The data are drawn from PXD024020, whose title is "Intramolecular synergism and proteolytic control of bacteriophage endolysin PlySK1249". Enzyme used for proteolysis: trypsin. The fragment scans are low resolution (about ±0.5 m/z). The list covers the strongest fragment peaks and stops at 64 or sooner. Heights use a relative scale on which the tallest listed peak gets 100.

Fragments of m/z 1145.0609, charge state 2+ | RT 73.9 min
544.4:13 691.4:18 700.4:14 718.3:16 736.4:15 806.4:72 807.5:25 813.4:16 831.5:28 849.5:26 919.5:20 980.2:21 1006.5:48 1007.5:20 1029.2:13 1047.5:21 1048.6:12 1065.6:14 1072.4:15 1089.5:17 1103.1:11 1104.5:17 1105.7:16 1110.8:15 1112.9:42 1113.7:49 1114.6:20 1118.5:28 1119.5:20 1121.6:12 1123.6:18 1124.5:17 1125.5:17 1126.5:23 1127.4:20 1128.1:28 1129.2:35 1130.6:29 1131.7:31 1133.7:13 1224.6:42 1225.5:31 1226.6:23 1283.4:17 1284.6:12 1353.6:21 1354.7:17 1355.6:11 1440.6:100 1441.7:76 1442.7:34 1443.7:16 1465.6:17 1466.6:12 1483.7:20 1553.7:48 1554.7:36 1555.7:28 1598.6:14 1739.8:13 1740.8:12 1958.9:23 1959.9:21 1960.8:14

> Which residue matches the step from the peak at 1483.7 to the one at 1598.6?
Gap: 114.9 | Match: aspartate (D) | Residue mass: 115.0

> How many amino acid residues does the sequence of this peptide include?
The peptide has 21 residues.

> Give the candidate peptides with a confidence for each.
YGDTLSVISEAM(+15.99)SIDM(+15.99)NVLAK
Match confidence: 99%
Runners-up: none in contention

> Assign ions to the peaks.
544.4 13 y5
691.4 18 y6
700.4 14 ?
718.3 16 b7-H2O
736.4 15 b7
806.4 72 y7
807.5 25 y7 13C
813.4 16 ?
831.5 28 b8-H2O
849.5 26 b8
919.5 20 y8
980.2 21 ?
1006.5 48 y9
1007.5 20 y9 13C
1029.2 13 ?
1047.5 21 b10-H2O
1048.6 12 b10-H2O 13C
1065.6 14 b10
1072.4 15 ?
1089.5 17 ?
1103.1 11 ?
1104.5 17 ?
1105.7 16 ?
1110.8 15 ?
1112.9 42 ?
1113.7 49 ?
1114.6 20 ?
1118.5 28 b11-H2O
1119.5 20 b11-H2O 13C
1121.6 12 ?
1123.6 18 ?
1124.5 17 ?
1125.5 17 ?
1126.5 23 ?
1127.4 20 ?
1128.1 28 ?
1129.2 35 ?
1130.6 29 ?
1131.7 31 ?
1133.7 13 ?
1224.6 42 y11
1225.5 31 y11 13C
1226.6 23 ?
1283.4 17 b12
1284.6 12 b12 13C
1353.6 21 y12
1354.7 17 y12 13C
1355.6 11 ?
1440.6 100 y13
1441.7 76 y13 13C
1442.7 34 ?
1443.7 16 ?
1465.6 17 b14-H2O
1466.6 12 b14-H2O 13C
1483.7 20 b14
1553.7 48 y14
1554.7 36 y14 13C
1555.7 28 ?
1598.6 14 b15
1739.8 13 y16
1740.8 12 y16 13C
1958.9 23 b18
1959.9 21 b18 13C
1960.8 14 ?